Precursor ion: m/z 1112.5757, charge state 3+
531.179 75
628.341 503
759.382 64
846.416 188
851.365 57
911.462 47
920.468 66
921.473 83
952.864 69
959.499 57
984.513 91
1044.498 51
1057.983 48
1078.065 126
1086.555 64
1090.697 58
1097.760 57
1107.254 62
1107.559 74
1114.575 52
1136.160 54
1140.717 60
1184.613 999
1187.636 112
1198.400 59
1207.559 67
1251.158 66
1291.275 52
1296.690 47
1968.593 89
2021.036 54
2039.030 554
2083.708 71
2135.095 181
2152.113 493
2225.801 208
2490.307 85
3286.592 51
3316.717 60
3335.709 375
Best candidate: C(+57.02)TATN(+0.98)AAGTTQSHVLLLVQALPQISMPQEVR 0.65; C(+57.02)TATNAAGTTQ(+0.98)SHVLLLVQALPQISMPQEVR 0.10; something else 0.25
Measured neutral mass: 3334.705 Da
Marked peaks (best match): 628.341 (y5); 759.382 (y6); 846.416 (y7); 911.462 (b18-H2O 2+); 920.468 (b18 2+); 959.499 (y8); 1184.613 (y10); 2039.030 (b20); 2135.095 (b21-NH3); 2152.113 (b21); 2490.307 (b24); 3335.709 (p)

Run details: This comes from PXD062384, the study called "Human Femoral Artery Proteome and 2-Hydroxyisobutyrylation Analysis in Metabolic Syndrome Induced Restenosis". This one is from Homo sapiens. The peptides result from digestion with trypsin. Source instrument: timsTOF Pro. Where isotope peaks gave a fragment's charge, it was converted to its singly charged m/z.